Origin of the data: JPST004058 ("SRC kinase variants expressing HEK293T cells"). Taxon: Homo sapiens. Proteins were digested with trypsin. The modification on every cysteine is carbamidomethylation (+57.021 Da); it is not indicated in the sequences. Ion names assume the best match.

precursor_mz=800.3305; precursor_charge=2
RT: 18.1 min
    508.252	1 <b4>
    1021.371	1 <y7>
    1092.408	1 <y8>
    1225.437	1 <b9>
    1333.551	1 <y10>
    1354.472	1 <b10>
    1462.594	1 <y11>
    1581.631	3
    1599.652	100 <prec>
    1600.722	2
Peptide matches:
1. HELQANCY[Phospho]EEVK - 90%
PTMs: phosphorylation on Y8 | Molecular formula: C64H99N18O26PS | Calculated mass: 1598.6436 Da | Share of listed intensity explained: 95% | Backbone bonds with an ion: 6 of 11 | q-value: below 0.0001 | Protein's organism: Homo sapiens | Measured neutral mass: 1598.646 Da